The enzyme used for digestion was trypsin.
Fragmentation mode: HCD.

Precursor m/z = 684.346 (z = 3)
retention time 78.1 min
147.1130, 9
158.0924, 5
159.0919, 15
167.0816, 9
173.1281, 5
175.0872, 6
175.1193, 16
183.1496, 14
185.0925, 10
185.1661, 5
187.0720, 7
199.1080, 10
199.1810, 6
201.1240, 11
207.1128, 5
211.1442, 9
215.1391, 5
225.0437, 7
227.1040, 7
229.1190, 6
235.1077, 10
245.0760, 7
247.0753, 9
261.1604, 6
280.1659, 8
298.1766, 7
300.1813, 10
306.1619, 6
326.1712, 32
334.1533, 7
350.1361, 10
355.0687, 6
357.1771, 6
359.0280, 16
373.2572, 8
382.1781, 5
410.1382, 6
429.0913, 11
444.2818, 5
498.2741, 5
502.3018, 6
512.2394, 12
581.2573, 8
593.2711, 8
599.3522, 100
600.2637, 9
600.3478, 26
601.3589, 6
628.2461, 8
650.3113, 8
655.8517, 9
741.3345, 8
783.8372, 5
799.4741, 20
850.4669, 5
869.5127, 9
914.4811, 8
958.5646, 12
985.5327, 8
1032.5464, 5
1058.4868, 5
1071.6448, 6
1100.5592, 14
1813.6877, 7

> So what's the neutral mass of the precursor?
From (m/z − 1.00728) × 3 we get 2050.016 Da.

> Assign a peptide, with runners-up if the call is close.
1. MDYAFLPIDADSIPEVVR: 0.99

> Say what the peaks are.
y1-NH3 = 158.0924 | y1 = 175.1193 | b2 = 247.0753 | int. SIP-H2O = 280.1659 | int. SIP = 298.1766 | y5 2+ = 300.1813 | int. PID = 326.1712 | int. DYA = 350.1361 | y3 = 373.2572 | int. YAF = 382.1781 | b3 = 410.1382 | y4 = 502.3018 | int. PIDAD = 512.2394 | y5 = 599.3522 | b5 = 628.2461 | y12 2+ = 655.8517 | b6 = 741.3345 | y7 = 799.4741 | y9 = 985.5327 | y10 = 1100.5592

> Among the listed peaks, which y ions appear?
y1, y3, y4, y5, y7, y9, y10 and y12.

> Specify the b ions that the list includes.
b2, b3, b5 and b6.